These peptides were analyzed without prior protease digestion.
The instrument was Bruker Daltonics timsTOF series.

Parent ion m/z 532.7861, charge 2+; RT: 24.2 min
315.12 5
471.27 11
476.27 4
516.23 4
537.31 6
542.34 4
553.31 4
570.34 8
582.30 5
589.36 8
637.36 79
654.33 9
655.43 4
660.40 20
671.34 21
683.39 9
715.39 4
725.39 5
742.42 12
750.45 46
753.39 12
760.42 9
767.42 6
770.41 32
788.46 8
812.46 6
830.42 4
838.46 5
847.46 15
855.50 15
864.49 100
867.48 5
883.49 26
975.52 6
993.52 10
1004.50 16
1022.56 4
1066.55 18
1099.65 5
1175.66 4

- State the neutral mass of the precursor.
  1063.558 Da, from (m/z − 1.00728) × 2.

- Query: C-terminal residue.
  It is tyrosine (Y).

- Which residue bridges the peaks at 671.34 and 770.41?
  Here the gap is 99.07, a match for valine (V) with its residue mass of 99.07.

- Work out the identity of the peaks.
  y5 637.36, y6 +I 750.45, y7 +N 864.49, y8 +E 993.52, b3 +AEN 315.12, b6 +ISR 671.34, b7 +V 770.41, b8 +L 883.49, y7-NH3 847.46, y8-H2O 975.52, b7-NH3 753.39, a7 742.42, a8 855.50, int(NISR) 471.27

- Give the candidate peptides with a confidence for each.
  AENISRVLY
Confidence in the match: high

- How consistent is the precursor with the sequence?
  Calculated m/z 532.7904 implies an error of -8.0 ppm.

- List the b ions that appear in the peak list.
  b3, b6, b7 and b8.

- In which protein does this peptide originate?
  Glycogen phosphorylase, brain form (PYGB, P11216), residues 273 to 281; number of other genes with the same peptide: 3.